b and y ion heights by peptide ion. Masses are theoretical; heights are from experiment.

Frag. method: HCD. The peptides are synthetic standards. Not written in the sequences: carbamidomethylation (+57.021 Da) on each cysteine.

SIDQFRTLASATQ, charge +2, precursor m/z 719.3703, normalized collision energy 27
147.076 861 [y1]
201.123 140 [b2]
248.124 999 [y2]
316.150 49 [b3]
319.161 94 [y3]
406.193 111 [y4]
424.717 10 [b7²⁺]
444.209 29 [b4]
477.230 84 [y5]
481.259 27 [b8²⁺]
516.777 40 [b9²⁺]
560.293 64 [b10²⁺]
590.314 15 [y6]
591.277 17 [b5]
595.812 38 [b11²⁺]
646.336 113 [b12²⁺]
691.362 17 [y7]
747.378 76 [b6]
847.463 77 [y8]
848.426 68 [b7]
961.510 245 [b8]
994.532 75 [y9]
1032.547 527 [b9]
1119.579 309 [b10]
1122.590 36 [y10]
1190.616 783 [b11]
1237.617 159 [y11]
1291.664 519 [b12]

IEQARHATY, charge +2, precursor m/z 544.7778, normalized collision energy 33
182.081 180 [y1]
243.134 353 [b2]
283.129 352 [y2]
324.167 33 [y5²⁺]
359.685 17 [y6²⁺]
368.198 379 [b6²⁺]
371.193 73 [b3]
403.717 470 [b7²⁺]
423.714 137 [y7²⁺]
442.230 21 [b4]
454.241 471 [b8²⁺]
488.236 332 [y8²⁺]
491.225 66 [y4]
598.331 221 [b5]
647.326 186 [y5]
718.363 428 [y6]
735.390 311 [b6]
806.427 289 [b7]
846.422 999 [y7]
907.474 40 [b8]
975.464 599 [y8]

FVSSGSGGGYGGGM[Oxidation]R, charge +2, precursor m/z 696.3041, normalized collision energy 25
175.119 34 [y1]
247.144 675 [b2]
322.154 9 [y2]
334.176 232 [b3]
379.176 20 [y3]
414.177 9 [y9²⁺]
421.208 32 [b4]
436.197 72 [y4]
457.693 22 [y10²⁺]
478.230 57 [b5]
486.204 106 [y11²⁺]
493.219 260 [y5]
529.720 107 [y12²⁺]
565.262 68 [b6]
573.236 948 [y13²⁺]
622.283 33 [b7]
622.770 102 [y14²⁺]
656.282 94 [y6]
679.305 27 [b8]
713.304 168 [y7]
736.326 20 [b9]
770.325 225 [y8]
827.346 440 [y9]
899.389 44 [b10]
914.378 274 [y10]
956.411 11 [b11]
971.400 369 [y11]
1013.432 8 [b12]
1058.432 313 [y12]
1070.454 5 [b13]
1145.464 999 [y13]
1217.489 8 [b14]
1244.532 18 [y14]